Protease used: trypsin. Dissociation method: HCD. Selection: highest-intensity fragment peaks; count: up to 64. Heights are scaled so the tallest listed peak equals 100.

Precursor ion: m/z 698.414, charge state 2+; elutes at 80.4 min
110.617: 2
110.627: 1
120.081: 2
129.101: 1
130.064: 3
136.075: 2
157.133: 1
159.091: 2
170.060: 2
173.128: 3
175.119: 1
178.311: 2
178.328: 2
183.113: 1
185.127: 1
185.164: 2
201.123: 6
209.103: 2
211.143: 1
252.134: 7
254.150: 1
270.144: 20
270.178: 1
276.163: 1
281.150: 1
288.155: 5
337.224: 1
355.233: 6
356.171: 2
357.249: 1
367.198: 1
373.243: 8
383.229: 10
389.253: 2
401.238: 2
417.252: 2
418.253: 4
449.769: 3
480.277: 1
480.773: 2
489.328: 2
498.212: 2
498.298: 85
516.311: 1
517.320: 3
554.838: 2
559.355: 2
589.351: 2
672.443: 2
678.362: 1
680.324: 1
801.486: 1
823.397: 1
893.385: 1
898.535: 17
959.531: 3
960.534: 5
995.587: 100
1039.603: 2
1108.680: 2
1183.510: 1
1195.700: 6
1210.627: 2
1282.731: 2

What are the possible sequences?
LSSLPPELGLLTR
Probability: 99%

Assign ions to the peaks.
y1 175.12 | y2 276.16 | y3 389.25 | y5 559.36 | y6 672.44 | y7 801.49 | y8 898.54 | y8++ 449.77 | y9 995.59 | y10 1108.68 | y10++ 554.84 | y11 1195.70 | y12 1282.73 | b2 201.12 | b3 288.16 | b4 401.24 | b5 498.30 | y11-H2O++ 589.35 | b2-H2O 183.11 | b3-H2O 270.14 | b4-H2O 383.23 | b5-H2O 480.28 | a2 173.13 | a4 373.24 | int. LP 211.14

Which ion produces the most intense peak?
That peak, m/z 995.587, is y9: the last 9 residues (PPELGLLTR), charge 1+.

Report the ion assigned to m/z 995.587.
Ion: y9. m/z: 995.587. Corresponds to the last 9 residues (PPELGLLTR), charge 1+.